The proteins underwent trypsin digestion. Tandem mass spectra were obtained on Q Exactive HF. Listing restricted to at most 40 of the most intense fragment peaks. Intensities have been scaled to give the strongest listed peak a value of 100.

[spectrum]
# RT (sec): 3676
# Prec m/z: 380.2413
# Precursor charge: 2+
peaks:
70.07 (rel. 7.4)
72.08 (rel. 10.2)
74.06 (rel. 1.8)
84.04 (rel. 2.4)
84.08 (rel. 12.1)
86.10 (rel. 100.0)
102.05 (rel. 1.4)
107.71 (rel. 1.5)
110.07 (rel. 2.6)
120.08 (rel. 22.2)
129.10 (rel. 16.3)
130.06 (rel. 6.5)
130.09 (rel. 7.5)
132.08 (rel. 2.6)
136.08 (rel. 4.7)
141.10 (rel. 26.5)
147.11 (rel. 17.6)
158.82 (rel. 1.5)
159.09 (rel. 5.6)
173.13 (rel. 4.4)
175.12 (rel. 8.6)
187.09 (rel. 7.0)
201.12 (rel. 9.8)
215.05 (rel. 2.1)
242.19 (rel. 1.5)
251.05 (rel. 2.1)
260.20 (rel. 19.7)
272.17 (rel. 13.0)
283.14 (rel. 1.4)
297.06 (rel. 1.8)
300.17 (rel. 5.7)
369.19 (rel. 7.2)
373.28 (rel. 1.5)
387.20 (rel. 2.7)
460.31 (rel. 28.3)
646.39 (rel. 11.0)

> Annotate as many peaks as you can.
| m/z | ion |
|---|---|
| 84.08 | Imm-K-NH3 |
| 86.10 | Imm-L/I |
| 129.10 | y1-H2O+ |
| 130.09 | y1-NH3+ |
| 147.11 | y1+ |
| 173.13 | SL-CO internal |
| 201.12 | SL internal |
| 242.19 | y2-H2O+ |
| 260.20 | y2+ |
| 272.17 | a3+ |
| 283.14 | b3-NH3+ |
| 300.17 | b3+ |
| 369.19 | b4-H2O+ |
| 373.28 | y3+ |
| 387.20 | b4+ |
| 460.31 | y4+ |

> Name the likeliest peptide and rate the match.
KNGSLIK - very strong

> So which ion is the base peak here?
The ion Imm-L/I gives the peak at m/z 86.10; it corresponds to the immonium ion of leucine or isoleucine.

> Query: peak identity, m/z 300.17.
mz=300.17; ion=b3+; description=the first 3 residues (KNG), charge 1+